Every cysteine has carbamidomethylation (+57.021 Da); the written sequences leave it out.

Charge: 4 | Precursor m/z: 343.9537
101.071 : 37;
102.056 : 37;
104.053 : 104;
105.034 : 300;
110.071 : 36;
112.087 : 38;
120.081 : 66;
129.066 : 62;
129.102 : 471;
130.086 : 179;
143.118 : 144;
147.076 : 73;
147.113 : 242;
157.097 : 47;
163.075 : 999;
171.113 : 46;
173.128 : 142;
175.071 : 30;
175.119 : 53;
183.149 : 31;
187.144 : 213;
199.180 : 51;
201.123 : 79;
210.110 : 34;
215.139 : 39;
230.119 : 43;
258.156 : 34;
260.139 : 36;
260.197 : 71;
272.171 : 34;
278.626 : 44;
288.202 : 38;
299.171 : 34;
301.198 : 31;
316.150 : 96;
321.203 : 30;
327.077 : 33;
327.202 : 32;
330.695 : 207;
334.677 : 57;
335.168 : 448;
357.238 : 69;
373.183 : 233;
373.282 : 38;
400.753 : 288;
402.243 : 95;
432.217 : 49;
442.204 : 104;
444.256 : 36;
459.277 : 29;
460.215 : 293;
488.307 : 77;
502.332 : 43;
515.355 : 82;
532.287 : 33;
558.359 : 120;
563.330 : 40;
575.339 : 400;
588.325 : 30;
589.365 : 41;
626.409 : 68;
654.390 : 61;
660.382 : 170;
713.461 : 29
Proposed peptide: RTDSLSSLRPIK (firm, 99%)
Chemical formula: C58H105N19O19
Precursor error: +1.7 ppm
Matched intensity: 31%
Bonds covered: 7 of 11
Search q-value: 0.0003
From protein: Beta-crystallin B2 (Crybb2, P62696)
Species: Mus musculus
Identified fragments:
y1: 147.113
y2: 260.197
y6: 713.461
y6²⁺: 357.238
y7²⁺: 400.753
b2: 258.156
b3: 373.183
b4: 460.215
y1-H2O: 129.102
y1-NH3: 130.086
b4-H2O: 442.204
a4: 432.217
internal-DSL: 316.150
internal-SSLR: 444.256
imm R-NH3: 112.087

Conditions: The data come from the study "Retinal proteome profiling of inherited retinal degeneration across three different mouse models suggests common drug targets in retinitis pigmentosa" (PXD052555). The sample was taken from Mus musculus. Sample details: material: retina; genotype: wild type; health: healthy; time: postnatal day 38; setting: dark rearing to postnatal day 28, then cyclic light rearing for 9 days; sex: male. Enzymatic digestion was performed using trypsin. For these measurements the instrument was Q Exactive and fragmentation was done by HCD.